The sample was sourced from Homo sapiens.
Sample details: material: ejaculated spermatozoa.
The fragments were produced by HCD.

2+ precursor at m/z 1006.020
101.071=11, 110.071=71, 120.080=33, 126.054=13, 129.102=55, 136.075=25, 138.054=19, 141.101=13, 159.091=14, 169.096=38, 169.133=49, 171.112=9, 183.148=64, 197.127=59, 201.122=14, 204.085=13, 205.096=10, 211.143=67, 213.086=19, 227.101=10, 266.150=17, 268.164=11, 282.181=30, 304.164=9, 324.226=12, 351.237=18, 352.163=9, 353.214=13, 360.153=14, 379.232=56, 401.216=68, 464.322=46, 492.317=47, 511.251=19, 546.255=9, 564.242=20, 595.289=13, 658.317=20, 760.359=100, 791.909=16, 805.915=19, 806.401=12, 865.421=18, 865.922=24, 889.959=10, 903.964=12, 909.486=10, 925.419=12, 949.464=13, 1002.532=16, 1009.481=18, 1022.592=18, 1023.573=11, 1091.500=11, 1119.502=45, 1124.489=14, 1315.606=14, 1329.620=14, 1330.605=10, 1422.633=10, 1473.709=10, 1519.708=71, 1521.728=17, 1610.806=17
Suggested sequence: LPAPLPGLQDGEVEGHPVW
Estimated confidence: 0.99
Close rivals: none close
Mods: none
Elemental formula: C93H139N23O27
Calculated monoisotopic mass: 2010.0211 Da
From protein: Nuclear pore complex protein Nup93 (NUP93, Q8N1F7)
Organism: Homo sapiens
Order taken from the database: G7-Q9, G11-E14, G15-H16
Assigned peaks:
  101.071 immonium Q
  110.071 immonium H
  141.101 internal PA-CO
  159.091 immonium W
  169.096 internal PA
  169.133 internal PV-CO
  171.112 internal GL
  183.148 a2
  197.127 internal PV
  205.096 y1
  211.143 b2
  266.150 internal PAP
  268.164 internal LPG
  282.181 b3
  304.164 y2
  351.237 a4
  379.232 b4
  401.216 y3
  464.322 a5
  492.317 b5
  511.251 internal PGLQD
  595.289 y5
  760.359 y14^2+
  805.915 b16^2+
  865.421 y16^2+
  865.922 y16^2+ isotope
  903.964 b18^2+
  949.464 y18^2+
  1009.481 y9
  1124.489 y10
  1422.633 y13
  1519.708 y14
  1610.806 b16